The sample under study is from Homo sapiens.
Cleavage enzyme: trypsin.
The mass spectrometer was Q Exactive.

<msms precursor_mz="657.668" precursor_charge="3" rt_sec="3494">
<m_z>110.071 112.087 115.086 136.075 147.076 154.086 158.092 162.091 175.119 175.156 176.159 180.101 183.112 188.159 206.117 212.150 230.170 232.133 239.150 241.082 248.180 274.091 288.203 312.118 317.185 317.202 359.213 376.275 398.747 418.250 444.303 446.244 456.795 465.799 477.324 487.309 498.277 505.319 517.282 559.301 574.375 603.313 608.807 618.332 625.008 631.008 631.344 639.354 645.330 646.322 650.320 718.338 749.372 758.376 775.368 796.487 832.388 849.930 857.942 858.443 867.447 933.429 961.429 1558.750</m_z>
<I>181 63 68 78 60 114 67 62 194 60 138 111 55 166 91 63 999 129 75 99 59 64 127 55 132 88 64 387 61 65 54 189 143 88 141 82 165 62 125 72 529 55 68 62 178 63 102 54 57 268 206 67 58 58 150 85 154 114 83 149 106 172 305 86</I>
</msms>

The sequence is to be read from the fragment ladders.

The uncharged mass of the precursor at m/z 657.668 (3+) is 1969.982 Da.

y series read C-terminus first; origin at water plus a proton (19.018):
y1 376.275: +357.257 = K(+229.16)
y2 477.324: +101.049 = T
y3 574.375: +97.051 = P
From the final y ion to the whole peptide (MH+): 1396.61 = a gap of unknown composition

b series, N-terminal end first, starting from the mass of a proton (1.007):
b1 317.202: +316.195 = S with the terminal +229.16
b2 446.244: +129.042 = E
b3 517.282: +71.038 = A
b4 646.322: +129.040 = E
b5 775.368: +129.046 = E
b6 832.388: +57.020 = G
b7 961.429: +129.041 = E

Given the precursor mass, the b ion at 961.429 and the y ion at 574.375 break bonds that are 436.19 apart: a gap of unknown composition

That gives (+229.16)-SEAEEGE[436.19]PTK(+229.16); these steps do not settle the rest.

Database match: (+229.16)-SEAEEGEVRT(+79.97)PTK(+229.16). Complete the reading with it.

VRT(+79.97) weighs 436.184, for the gap of 436.19.
The peptide's calculated mass is 1969.976 Da.

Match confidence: 0.99
Peak annotations: 112.087 (immonium R-17), 230.170 (whole tag), 317.202 (b1), 376.275 (y1), 418.250 (a2), 446.244 (b2), 456.795 (y6-98^2), 477.324 (y2), 517.282 (b3), 574.375 (y3), 608.807 (b9^2), 618.332 (a4), 625.008 (parent-98^3), 646.322 (b4), 650.320 (b10-98^2), 749.372 (b12-98^2), 775.368 (b5), 832.388 (b6), 933.429 (a7), 961.429 (b7)